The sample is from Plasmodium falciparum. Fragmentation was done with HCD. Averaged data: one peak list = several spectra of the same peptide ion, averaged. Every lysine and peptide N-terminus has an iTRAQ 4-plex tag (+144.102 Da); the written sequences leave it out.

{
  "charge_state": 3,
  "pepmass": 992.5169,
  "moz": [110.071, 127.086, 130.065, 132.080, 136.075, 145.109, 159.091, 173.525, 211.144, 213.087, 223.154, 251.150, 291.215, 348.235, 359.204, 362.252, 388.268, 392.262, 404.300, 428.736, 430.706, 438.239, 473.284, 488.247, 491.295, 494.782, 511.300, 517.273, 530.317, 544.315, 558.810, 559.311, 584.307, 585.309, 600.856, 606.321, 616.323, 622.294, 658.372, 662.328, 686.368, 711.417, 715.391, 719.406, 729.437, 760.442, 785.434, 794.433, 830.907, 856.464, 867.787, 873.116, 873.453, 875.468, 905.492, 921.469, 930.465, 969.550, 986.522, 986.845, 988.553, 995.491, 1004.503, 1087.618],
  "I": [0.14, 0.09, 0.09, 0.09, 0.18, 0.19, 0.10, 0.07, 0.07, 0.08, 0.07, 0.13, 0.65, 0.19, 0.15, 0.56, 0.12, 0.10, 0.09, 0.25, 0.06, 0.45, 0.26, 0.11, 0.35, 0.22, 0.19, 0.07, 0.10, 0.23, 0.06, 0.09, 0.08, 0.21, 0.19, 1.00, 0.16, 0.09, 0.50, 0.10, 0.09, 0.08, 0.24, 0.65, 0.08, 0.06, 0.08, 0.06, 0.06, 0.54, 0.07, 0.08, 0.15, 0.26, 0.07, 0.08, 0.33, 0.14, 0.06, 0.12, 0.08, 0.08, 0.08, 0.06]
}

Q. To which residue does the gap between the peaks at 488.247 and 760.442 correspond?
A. Taking the difference yields 272.195, in agreement with lysine (K) with an iTRAQ 4-plex tag, residue mass 272.197.

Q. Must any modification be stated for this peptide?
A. None to report.

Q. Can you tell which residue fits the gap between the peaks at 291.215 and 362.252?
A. The step is 71.037; alanine (A) has residue mass 71.037 and matches it.

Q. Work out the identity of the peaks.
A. {"291.215": "y1 +K", "362.252": "y2 +A", "491.295": "y3 +E", "606.321": "y4 +D", "719.406": "y5 +I", "856.464": "y6 +H", "428.736": "y6^2+", "969.550": "y7 +L", "558.810": "y8^2+ +F", "616.323": "y9^2+ +D", "830.907": "y12^2+ +NWE", "873.116": "y19^3+", "359.204": "b2 +VD", "488.247": "b3 +E", "760.442": "b4 +K", "875.468": "b5 +D", "438.239": "b5^2+", "988.553": "b6 +I", "494.782": "b6^2+", "1087.618": "b7 +V", "544.315": "b7^2+", "600.856": "b8^2+ +L", "658.372": "b9^2+ +D", "715.391": "b10^2+ +N", "930.465": "b13^2+ +WED", "473.284": "y3-H2O", "921.469": "b13-H2O^2+", "995.491": "b14-NH3^2+", "986.522": "precursor-H2O^3+", "986.845": "precursor-NH3^3+", "223.154": "internal LH-CO", "251.150": "internal LH", "511.300": "internal FLHI", "517.273": "internal DEK", "110.071": "imm(H)", "159.091": "imm(W)", "145.109": "cleaved tag", "873.453": "y19^3+ M+1"}

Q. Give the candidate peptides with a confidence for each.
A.
#1 VDEKDIVLDNWEDFLHIDEAK 99%